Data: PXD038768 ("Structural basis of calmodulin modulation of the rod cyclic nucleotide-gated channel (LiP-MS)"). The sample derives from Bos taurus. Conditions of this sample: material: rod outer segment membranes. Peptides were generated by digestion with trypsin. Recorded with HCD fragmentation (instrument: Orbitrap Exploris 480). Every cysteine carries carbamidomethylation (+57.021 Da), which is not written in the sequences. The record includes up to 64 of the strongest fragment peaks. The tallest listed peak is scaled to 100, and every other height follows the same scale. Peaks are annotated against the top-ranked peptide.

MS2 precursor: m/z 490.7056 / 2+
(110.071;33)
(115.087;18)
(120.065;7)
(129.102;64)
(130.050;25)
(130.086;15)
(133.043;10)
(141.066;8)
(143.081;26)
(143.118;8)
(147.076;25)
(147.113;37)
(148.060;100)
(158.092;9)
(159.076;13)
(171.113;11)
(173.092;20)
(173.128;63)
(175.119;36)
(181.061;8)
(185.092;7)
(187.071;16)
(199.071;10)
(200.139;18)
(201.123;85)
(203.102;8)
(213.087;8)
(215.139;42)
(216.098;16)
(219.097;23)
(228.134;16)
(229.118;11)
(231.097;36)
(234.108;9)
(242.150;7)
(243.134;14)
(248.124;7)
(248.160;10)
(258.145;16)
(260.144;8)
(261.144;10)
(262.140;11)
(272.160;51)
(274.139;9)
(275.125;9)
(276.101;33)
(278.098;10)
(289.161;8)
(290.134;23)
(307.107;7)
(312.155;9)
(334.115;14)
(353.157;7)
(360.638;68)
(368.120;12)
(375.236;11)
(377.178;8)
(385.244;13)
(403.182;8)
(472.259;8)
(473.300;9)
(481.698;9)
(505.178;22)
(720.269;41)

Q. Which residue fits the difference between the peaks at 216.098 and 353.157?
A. Gap 137.059: histidine (H), residue mass 137.059.

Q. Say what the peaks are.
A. 110.071 is immonium H, 130.050 is y1-H2O, 148.060 is y1, 199.071 is b2-NH3, 216.098 is b2, 243.134 is y2-H2O, 261.144 is y2, 353.157 is b3, 360.638 is b6++, 368.120 is int(HDD), 403.182 is int(QHH), 481.698 is p-H2O++, 505.178 is int(HHDD), 720.269 is b6

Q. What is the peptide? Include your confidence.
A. SQHHDDLE
Conf.: highly likely